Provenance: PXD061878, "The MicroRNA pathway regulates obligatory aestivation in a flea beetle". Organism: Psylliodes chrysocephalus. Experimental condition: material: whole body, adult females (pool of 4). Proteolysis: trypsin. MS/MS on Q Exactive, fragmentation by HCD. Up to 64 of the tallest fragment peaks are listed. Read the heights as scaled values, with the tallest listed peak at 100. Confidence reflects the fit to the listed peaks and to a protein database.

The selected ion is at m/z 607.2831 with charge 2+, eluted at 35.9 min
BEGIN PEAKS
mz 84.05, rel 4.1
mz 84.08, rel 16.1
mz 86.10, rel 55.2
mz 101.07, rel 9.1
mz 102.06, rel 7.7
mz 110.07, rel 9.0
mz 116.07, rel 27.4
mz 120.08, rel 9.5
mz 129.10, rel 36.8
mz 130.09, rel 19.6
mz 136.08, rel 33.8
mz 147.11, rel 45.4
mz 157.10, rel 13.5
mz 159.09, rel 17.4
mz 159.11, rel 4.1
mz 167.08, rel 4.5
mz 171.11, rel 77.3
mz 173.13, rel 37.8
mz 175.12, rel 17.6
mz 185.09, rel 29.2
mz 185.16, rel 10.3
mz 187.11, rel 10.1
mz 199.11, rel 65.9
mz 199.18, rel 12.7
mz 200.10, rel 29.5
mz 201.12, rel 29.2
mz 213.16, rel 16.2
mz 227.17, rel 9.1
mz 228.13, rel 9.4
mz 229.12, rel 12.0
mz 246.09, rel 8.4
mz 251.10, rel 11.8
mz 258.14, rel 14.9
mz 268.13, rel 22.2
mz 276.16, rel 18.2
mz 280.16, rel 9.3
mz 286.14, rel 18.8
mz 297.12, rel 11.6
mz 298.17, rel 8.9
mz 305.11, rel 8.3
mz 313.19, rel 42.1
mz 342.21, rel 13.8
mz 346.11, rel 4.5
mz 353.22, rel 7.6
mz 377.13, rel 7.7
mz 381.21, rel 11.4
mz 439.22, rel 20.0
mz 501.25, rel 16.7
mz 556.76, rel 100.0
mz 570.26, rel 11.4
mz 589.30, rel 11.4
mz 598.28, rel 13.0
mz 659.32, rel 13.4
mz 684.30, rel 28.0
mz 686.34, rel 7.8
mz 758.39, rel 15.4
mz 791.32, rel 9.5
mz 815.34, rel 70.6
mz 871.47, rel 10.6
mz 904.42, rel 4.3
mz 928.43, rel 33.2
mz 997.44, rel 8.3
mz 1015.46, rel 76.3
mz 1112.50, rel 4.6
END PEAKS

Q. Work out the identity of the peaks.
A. 556.76: y9^2; 171.11: a2; 1015.46: y8; 815.34: y6; 199.11: b2; 86.10: imm L/I; 147.11: y1; 173.13: SI-CO internal; 129.10: y1-H2O; 136.08: imm Y; 928.43: y7; 185.09: PS internal; 201.12: SI internal; 684.30: y5; 268.13: b3-H2O; 439.22: y3; 130.09: y1-NH3; 286.14: b3; 276.16: y2; 84.08: imm K-NH3; 258.14: a3; 157.10: PS-CO internal; 598.28: precursor-H2O^2; 381.21: b4-H2O; 570.26: y4; 280.16: PSI-H2O internal; 298.17: PSI internal; 246.09: MN internal; 997.44: y8-H2O; 377.13: MNM internal; 102.06: imm E; 1112.50: y9; 167.08: PS-H2O internal; 84.05: imm E-H2O

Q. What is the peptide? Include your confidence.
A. TPSIMNMYEK
Certainty: 0.99

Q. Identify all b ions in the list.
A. b2 and b3.

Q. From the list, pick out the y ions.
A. y1, y2, y3, y4, y5, y6, y7, y8 and y9.

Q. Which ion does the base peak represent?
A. m/z 556.76 = y9^2; the last 9 residues (PSIMNMYEK), charge 2+.